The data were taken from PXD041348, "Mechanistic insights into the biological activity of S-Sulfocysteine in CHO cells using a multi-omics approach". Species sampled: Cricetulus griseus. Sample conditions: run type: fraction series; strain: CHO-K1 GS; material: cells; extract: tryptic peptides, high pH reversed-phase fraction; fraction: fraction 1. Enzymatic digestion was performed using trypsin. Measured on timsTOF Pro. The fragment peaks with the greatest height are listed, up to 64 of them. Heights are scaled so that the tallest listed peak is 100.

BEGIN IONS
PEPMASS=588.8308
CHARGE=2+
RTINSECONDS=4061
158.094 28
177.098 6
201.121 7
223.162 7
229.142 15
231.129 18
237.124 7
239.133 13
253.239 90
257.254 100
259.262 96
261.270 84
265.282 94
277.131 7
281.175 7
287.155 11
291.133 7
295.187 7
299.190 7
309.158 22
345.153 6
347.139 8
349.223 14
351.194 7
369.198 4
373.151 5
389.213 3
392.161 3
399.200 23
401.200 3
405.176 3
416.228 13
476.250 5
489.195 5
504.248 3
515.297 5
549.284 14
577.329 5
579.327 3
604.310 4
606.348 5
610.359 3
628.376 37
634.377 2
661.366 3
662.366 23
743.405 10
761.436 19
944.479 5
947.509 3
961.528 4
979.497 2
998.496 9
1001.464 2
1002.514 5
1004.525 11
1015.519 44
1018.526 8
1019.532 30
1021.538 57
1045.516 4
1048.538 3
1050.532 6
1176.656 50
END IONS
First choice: (tmtpro)-EDLVPGSR 98%
Calculated monoisotopic mass: 1175.6471 Da; Precursor mass error: -0.0 ppm; Bonds covered: 4 of 7; Observed mass: 1175.647 Da; Residues whose order the peaks leave open: P5-R8
Interpreted peaks:
158.094  y1-17
399.200  y4-17
416.228  y4
515.297  y5
549.284  b2
610.359  y6-18
628.376  y6
634.377  a3
662.366  b3
743.405  y7
761.436  b4
1176.656  p